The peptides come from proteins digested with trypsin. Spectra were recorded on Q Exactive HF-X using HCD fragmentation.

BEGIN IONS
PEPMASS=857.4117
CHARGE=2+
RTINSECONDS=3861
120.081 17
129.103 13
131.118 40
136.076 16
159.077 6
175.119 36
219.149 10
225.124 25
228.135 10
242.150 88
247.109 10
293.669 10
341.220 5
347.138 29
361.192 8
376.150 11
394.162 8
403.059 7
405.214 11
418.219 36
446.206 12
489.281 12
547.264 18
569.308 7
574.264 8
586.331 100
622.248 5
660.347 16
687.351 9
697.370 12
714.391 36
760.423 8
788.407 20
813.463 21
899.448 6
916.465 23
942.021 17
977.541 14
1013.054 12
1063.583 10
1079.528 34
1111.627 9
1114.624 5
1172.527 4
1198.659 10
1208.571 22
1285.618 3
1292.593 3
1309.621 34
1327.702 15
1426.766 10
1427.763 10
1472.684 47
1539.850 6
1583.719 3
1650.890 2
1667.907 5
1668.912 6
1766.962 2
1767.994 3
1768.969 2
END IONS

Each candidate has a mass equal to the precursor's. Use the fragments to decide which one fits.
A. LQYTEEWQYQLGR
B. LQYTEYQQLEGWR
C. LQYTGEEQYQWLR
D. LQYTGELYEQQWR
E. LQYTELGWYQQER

Candidate B, LQYTEYQQLEGWR.

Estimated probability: 0.99
Matched peaks: 136.076 is imm Y | 175.119 is y1 | 225.124 is b2-NH3 | 242.150 is b2 | 376.150 is internal YTE-H2O | 394.162 is internal YTE | 405.214 is b3 | 418.219 is y3 | 547.264 is y4 | 660.347 is y5 | 788.407 is y6 | 916.465 is y7 | 1079.528 is y8 | 1208.571 is y9 | 1292.593 is y10-NH3 | 1309.621 is y10 | 1472.684 is y11 | 1583.719 is y12-NH3